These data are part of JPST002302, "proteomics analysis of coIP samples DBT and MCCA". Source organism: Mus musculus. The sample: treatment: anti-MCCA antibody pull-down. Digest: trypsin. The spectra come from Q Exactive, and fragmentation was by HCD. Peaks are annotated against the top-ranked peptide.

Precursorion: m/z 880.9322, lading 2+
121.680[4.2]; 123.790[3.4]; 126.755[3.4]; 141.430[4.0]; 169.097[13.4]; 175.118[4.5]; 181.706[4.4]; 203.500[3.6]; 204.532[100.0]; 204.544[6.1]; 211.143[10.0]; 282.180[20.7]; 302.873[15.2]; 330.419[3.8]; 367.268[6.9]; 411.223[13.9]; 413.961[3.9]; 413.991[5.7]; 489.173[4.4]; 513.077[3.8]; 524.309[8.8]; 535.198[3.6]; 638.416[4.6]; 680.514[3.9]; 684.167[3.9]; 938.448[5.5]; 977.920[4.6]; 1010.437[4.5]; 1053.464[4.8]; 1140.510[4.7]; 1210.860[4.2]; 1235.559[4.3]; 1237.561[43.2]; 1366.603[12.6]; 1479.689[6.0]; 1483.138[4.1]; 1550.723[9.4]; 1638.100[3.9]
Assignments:
175.118	y1 +R
938.448	y7
1053.464	y8 +D
1140.510	y9 +S
1237.561	y10 +P
1366.603	y11 +E
1479.689	y12 +I
1550.723	y13 +A
211.143	b2 +LP
282.180	b3 +A
524.309	b5 +IE
411.223	internal-PAIE
Rank 1: LPAIEPSDQGQYLC(pam)R 70%
Observed mass: 1759.850 Da